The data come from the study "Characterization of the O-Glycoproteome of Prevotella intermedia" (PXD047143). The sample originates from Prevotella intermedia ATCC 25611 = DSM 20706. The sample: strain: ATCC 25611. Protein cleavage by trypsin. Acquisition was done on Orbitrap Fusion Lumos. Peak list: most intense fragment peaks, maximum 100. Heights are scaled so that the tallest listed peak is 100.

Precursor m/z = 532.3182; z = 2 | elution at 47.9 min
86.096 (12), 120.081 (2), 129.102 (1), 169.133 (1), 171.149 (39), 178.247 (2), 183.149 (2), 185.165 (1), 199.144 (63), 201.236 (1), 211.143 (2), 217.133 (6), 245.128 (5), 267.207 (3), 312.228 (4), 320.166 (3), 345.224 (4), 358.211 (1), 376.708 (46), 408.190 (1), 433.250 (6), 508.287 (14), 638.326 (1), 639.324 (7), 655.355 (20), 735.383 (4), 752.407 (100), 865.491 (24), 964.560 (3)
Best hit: VVLPFYGRL - 0.99
Modified residues: none | Elemental formula: C53H82N12O11 | Calculated mass: 1062.6226 Da | Cleavages seen: 6 of 8 | Measured neutral mass: 1062.622 Da | Peptide ends: one end was not made by the enzyme | Order not shown by the fragments: G7-L9
Ion assignments: 752.407 y6, 199.144 b2, 376.708 y6^2+, 171.149 a2, 865.491 y7, 655.355 y5, 508.287 y4, 86.096 imm. L/I, 217.133 PF-CO internal, 433.250 y7^2+, 245.128 PF internal, 312.228 b3, 735.383 y6-NH3, 345.224 y3, 964.560 y8, 211.143 LP internal, 183.149 LP-CO internal, 120.081 imm. F, 358.211 LPF internal, 408.190 PFY internal, 638.326 y5-NH3